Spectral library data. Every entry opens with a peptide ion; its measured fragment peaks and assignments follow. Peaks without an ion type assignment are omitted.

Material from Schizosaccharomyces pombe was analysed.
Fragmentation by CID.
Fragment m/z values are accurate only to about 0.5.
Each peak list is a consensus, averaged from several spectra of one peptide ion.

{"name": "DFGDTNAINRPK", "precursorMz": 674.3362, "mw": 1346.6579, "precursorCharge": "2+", "msms": {"235.20": [5, "a2"], "244.10": [5, "y2"], "263.20": [6, "b2"], "457.30": [34, "y8++"], "497.30": [6, "y4-NH3"], "514.40": [25, "y4"], "515.30": [8, "y4 iso1"], "610.40": [8, "y5-NH3"], "616.90": [100, "y11++"], "627.60": [11, "y5"], "650.20": [8, "b6"], "665.10": [51, "prec-H2O++"], "698.60": [13, "y6"], "812.60": [10, "y7"], "817.40": [7, "b8-NH3"], "913.40": [10, "y8"], "1085.60": [5, "y10"], "1104.50": [23, "b10"], "1201.70": [6, "b11"]}}
Certainty: 0.99

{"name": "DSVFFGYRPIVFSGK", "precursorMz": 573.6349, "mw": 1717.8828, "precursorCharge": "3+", "msms": {"284.20": [9, "b3-H2O"], "302.20": [2, "b3"], "374.30": [2, "y7++"], "431.20": [2, "b4-H2O"], "452.40": [2, "y8++"], "486.70": [7, "b8++"], "533.80": [3, "y9++"], "636.10": [61, "y11++"], "709.70": [100, "y12++"], "747.40": [12, "y7"], "748.40": [5, "y7 iso1"], "759.20": [46, "y13++"]}}
Certainty: 0.99

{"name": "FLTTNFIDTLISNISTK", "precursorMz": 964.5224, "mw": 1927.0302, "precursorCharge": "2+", "msms": {"335.20": [14, "y3"], "560.30": [10, "b5-NH3"], "562.40": [19, "y5"], "577.50": [10, "b5"], "649.40": [100, "y6"], "650.50": [17, "y6 iso1"], "724.50": [12, "b6 or y13-H2O++"], "762.50": [62, "y7"], "837.40": [21, "b7"], "857.40": [16, "y8-H2O"], "875.50": [16, "y8"], "935.40": [12, "b8-NH3"], "952.60": [21, "b8"], "976.50": [13, "y9"], "1053.40": [16, "b9"], "1091.50": [84, "y10"], "1092.60": [27, "y10 iso1"], "1148.50": [26, "b10-H2O"], "1166.70": [18, "b10"], "1167.80": [10, "b10 iso1"], "1204.60": [53, "y11"], "1205.70": [28, "y11 iso1"], "1261.70": [20, "b11-H2O"], "1262.50": [23, "b11-NH3"], "1351.70": [25, "y12"], "1352.70": [20, "y12 iso1"], "1575.70": [18, "b14-H2O"], "1593.80": [31, "b14"], "1594.90": [23, "b14 iso1"], "1667.90": [10, "y15"]}}
Certainty: 0.99

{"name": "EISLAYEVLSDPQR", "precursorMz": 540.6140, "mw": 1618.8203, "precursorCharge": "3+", "msms": {"400.30": [62, "y3"], "401.10": [9, "y3 iso1"], "425.20": [23, "b4-H2O"], "453.30": [12, "b8++"], "472.40": [16, "y8++"], "496.20": [29, "b5-H2O"], "497.10": [9, "b5-H2O iso1"], "509.80": [43, "b9++"], "515.20": [41, "y4"], "553.70": [24, "y9++ or b10++"], "589.40": [42, "y10++"], "602.30": [100, "y5"], "603.40": [21, "y5 iso1"], "610.80": [9, "b11++"], "659.50": [19, "b12++"], "677.30": [12, "b6"], "689.50": [16, "y12++"], "715.30": [29, "y6"], "716.30": [8, "y6 iso1"]}}
Certainty: 0.99